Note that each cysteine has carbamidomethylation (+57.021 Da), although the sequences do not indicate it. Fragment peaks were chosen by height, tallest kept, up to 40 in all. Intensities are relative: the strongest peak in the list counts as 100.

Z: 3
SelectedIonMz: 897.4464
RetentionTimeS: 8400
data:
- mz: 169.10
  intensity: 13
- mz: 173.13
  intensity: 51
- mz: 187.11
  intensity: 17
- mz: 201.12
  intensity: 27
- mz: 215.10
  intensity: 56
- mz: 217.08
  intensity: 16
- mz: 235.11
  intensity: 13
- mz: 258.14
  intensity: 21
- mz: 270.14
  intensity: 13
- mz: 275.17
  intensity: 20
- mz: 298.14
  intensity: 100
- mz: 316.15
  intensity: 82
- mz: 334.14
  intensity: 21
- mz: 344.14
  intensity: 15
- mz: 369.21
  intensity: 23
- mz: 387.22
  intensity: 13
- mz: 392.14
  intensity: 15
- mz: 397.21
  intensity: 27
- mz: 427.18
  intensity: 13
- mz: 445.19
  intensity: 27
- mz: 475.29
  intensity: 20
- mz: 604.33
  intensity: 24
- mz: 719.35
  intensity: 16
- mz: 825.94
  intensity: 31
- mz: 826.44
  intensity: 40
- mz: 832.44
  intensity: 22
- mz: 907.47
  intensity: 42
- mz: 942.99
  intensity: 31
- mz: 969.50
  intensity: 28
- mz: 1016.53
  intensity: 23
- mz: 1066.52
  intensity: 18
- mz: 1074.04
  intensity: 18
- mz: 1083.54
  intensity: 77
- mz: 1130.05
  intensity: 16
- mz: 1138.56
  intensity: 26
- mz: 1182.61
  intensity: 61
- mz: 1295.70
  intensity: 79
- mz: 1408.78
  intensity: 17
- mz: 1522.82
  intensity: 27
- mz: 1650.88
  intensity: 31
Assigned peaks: 275.17 is y2, 475.29 is y4, 604.33 is y5, 719.35 is y6, 832.44 is y7, 969.50 is y8, 1083.54 is y9, 1182.61 is y10, 1295.70 is y11, 1408.78 is y12, 1522.82 is y13, 1650.88 is y15, 825.94 is y15(2+), 907.47 is y16(2+), 942.99 is y17(2+), 1016.53 is y18(2+), 1074.04 is y19(2+), 1138.56 is y20(2+), 215.10 is b2, 316.15 is b3, 258.14 is y2-NH3, 1066.52 is y9-NH3, 1130.05 is y20-NH3(2+), 298.14 is b3-H2O, 397.21 is b4-H2O, 187.11 is a2, 173.13 is TV-CO internal, 201.12 is TV internal, 217.08 is DT internal, 235.11 is AY internal, 334.14 is DFA internal, 344.14 is VED internal, 392.14 is EDF internal, 826.44 is y15(2+) iso1
Proposed peptide: VDTVEDFAYGANILVNHLDESLQK, 0.99
Mods: none; Formula: C119H184N30O41; Explained intensity: 92%; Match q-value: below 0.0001; Organism: Homo sapiens; Neutral mass: 2689.317 Da; Residues the ladder does not order: V1-D2, G10-A11, S21-L22, Q23-K24

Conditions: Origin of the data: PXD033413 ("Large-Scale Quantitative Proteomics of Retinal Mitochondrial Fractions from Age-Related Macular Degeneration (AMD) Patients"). In terms of species, the sample is from Homo sapiens. The sample: material: retinal pigment epithelium, organelle-enriched fraction; clinical group: no AMD (Minnesota Grading System stage 1). The peptides result from digestion with trypsin. Acquired on Orbitrap Fusion Lumos.